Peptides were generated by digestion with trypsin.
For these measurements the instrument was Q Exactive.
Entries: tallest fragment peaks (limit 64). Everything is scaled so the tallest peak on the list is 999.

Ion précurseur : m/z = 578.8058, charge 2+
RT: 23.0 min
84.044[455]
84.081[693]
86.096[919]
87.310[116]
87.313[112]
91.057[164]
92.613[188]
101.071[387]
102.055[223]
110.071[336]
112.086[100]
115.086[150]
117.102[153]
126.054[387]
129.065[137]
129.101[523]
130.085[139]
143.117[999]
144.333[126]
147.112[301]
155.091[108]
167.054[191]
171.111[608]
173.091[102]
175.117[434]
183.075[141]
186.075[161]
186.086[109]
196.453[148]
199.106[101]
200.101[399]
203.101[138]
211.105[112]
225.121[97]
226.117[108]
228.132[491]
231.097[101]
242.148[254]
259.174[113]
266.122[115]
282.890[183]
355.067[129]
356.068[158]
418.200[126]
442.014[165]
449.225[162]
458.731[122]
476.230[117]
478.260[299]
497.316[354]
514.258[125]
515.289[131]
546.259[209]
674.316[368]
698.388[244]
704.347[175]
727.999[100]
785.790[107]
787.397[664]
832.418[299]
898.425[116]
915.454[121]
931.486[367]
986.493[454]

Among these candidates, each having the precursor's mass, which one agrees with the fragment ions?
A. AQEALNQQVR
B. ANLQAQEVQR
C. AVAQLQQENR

C, AVAQLQQENR. Ion types: b and y; matched: 2 for A, 2 for B and 9 for C.

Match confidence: 99%
Fragment annotation: 143.117 [a2], 86.096 [immonium L/I], 787.397 [y6], 171.111 [b2], 84.044 [immonium E-H2O], 986.493 [y8], 175.117 [y1], 101.071 [immonium Q], 674.316 [y5], 242.148 [b3], 102.055 [immonium E], 546.259 [y4], 449.225 [y7-H2O(2+)], 418.200 [y3], 915.454 [y7], 898.425 [y7-NH3], 112.086 [immonium R-NH3]